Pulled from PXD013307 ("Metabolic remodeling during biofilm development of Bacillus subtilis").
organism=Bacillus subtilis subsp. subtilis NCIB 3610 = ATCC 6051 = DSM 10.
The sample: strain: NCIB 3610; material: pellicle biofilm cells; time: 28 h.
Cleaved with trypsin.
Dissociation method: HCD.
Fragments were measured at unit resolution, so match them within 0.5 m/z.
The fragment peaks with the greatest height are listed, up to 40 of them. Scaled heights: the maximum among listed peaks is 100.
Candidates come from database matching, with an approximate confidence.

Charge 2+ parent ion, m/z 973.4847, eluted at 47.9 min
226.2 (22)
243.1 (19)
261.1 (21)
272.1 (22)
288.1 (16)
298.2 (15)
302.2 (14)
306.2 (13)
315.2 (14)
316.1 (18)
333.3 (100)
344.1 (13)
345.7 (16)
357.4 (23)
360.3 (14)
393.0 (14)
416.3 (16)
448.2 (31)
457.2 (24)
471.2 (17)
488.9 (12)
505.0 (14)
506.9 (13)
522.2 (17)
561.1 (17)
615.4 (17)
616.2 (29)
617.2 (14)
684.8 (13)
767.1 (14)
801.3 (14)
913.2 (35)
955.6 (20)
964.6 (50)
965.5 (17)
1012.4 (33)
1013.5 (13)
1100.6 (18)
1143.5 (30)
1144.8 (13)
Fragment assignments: 333.3: y2; 448.2: y3; 561.1: y4; 616.2: b5; 913.2: b8; 457.2: b8++; 1012.4: b9; 506.9: b9++; 1143.5: b10; 315.2: y2-H2O; 316.1: y2-NH3; 226.2: a2; 964.6: p-H2O++; 617.2: b5 M+1; 1013.5: b9 M+1
Sequence: RPFTNPAEVMNQLDWK, probability 0.99
Calculated monoisotopic mass: 1944.9516 Da
Explained intensity: 52%
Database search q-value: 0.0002
Neutral mass: 1944.955 Da
Residues whose order the peaks leave open: R1-N5, P6-E8, N11-Q12, W15-K16